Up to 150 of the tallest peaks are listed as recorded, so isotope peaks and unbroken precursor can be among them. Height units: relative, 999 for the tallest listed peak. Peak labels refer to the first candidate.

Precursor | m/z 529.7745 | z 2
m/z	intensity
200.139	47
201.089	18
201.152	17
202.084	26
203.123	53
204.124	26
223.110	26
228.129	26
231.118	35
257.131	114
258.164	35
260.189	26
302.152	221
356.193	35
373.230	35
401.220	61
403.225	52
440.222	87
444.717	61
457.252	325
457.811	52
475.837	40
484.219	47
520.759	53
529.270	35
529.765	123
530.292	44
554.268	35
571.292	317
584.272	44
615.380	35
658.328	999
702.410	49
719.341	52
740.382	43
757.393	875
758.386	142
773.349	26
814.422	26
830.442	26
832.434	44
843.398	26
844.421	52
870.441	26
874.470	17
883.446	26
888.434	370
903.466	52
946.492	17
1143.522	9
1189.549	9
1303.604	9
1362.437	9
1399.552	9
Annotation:
- 658.328: y6
- 757.393: y7
- 888.434: y8
- 457.252: y4
- 571.292: y5
- 302.152: b3
- 440.222: y4-17
- 401.220: b4
- 444.717: y8^2
- 554.268: y5-17
Best match: GLMVSNPNAR (firm, 99%)
Modifications: none | Molecular formula: C43H75N15O14S | Monoisotopic mass: 1057.5339 Da | Explained intensity: 66% | Backbone bonds with an ion: 5 of 9

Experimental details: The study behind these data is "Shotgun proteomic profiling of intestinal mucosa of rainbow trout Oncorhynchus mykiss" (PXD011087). The sample was prepared from Oncorhynchus mykiss. Recorded for this sample: material: posterior intestinal mucosa; treatment: mock exposure (sterile tryptic soya broth); time: 3 days post exposure; extract: FASP tryptic digest. The peptides come from proteins digested with trypsin. Source instrument: TripleTOF 5600.